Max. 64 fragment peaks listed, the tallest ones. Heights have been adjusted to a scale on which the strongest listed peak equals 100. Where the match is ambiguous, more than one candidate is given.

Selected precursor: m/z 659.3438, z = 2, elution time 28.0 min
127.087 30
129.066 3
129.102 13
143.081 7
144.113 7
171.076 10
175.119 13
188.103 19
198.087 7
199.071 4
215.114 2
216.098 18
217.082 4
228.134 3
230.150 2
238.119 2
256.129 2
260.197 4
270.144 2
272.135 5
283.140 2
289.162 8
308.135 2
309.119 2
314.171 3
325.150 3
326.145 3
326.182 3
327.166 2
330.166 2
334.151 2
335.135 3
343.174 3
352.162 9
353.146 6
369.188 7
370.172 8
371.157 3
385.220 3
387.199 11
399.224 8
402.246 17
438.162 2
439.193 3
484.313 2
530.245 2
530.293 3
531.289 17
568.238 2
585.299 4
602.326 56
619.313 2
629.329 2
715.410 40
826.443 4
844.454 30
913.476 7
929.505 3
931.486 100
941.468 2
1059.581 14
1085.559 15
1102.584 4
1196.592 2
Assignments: y1 = 175.119, a2 = 188.103, b2-H2O = 198.087, b2-NH3 = 199.071, b2 = 216.098, int SE = 217.082, int LN = 228.134, y2-NH3 = 272.135, y2 = 289.162, int EIA = 314.171, int SEI = 330.166, b3-H2O = 369.188, b3-NH3 = 370.172, y3-NH3 = 385.220, b3 = 387.199, y3 = 402.246, y4 = 531.289, y5-NH3 = 585.299, y5 = 602.326, y6 = 715.410, y7-H2O = 826.443, y7 = 844.454, y8-H2O = 913.476, y8 = 931.486, y9-NH3 = 1085.559, y9 = 1102.584
What it could be:
  NTK[Carbamyl]SEIAELNR | 90%
  [Carbamyl]-NTKSEIAELNR | 5%
Too few site-determining ions to place the modification firmly.
Modifications: carbamylation on K3; Calculated monoisotopic mass: 1316.6684 Da; Share of listed intensity explained: 70%; Bond coverage: 9 of 10; From protein: Keratin, type II cytoskeletal 4 (KRT4, P19013); Neutral mass: 1316.673 Da; Order not shown by the fragments: N1-T2

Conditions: The origin of the sample is Homo sapiens. Conditions of this sample: clinical group: histologically normal; time: adult; material: esophagus; extract: basic reversed-phase peptide fractionation; method: basic reversed-phase fractionation, LTQ Orbitrap Velos; fraction: 11. The proteins were cleaved with trypsin. Fragmentation was carried out by HCD.